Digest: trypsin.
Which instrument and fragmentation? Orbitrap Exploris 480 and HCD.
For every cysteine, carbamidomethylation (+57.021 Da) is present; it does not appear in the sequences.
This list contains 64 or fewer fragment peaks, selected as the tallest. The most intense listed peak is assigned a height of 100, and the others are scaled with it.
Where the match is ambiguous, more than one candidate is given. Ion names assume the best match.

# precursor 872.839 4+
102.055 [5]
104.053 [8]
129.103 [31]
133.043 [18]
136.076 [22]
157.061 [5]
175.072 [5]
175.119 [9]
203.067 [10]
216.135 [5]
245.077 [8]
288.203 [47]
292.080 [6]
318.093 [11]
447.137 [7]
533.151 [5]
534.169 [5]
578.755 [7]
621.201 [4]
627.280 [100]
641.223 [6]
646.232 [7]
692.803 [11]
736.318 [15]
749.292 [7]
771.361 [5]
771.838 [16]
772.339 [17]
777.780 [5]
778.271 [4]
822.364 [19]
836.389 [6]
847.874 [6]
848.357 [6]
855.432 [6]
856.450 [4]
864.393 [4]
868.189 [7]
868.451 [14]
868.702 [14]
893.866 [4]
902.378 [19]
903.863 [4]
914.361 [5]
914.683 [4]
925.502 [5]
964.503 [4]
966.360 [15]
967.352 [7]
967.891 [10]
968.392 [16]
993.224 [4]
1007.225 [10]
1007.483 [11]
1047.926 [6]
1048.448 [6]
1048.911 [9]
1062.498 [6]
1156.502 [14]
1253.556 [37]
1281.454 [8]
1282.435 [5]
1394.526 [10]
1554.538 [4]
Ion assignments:
- y1 +R, 175.119
- y2 +I, 288.203
- y6, 771.361
- y9 +PQC, 1156.502
- y9 2+, 578.755
- y10 +P, 1253.556
- y10 2+, 627.280
- y11 2+ +M, 692.803
- y12 2+ +S, 736.318
- y13 2+ +A, 771.838
- y14 2+ +T, 822.364
- y15 2+ +C, 902.378
- y16 2+ +M, 967.891
- b2 +SD, 203.067
- b3 +D, 318.093
- b4 +E, 447.137
- b5 +S, 534.169
- b6 +S, 621.201
- b7 +K, 749.292
- b11, 1281.454
- b11 2+, 641.223
- b12 +L, 1394.526
- b13 +C, 1554.538
- b13 2+, 777.780
- y7-NH3, 914.361
- y15-NH3 2+, 893.866
- a2, 175.072
- int(SK), 216.135
- int(DE), 245.077
- int(CM), 292.080
- int(PCCD), 533.151
- int(PCCDL), 646.232
- immonium E, 102.055
- immonium M, 104.053
- immonium C(cam), 133.043
- y13 2+ isotope, 772.339
- y16 2+ isotope, 968.392
Top candidate: SDDESSKPCCDLCMCTASMPPQCHCADIR
Chance of being right: 0.99
PTMs: only the fixed ones | Formula: C133H214N42O52S8 | Monoisotopic mass: 3487.3158 Da | Matched intensity: 69% | Bond coverage: 19 of 28 | Precursor neutral mass: 3487.327 Da | Peptide ends: one end was not made by the enzyme | Order not shown by the fragments: S1-D2, P8-D11, P21-C23, H24-D27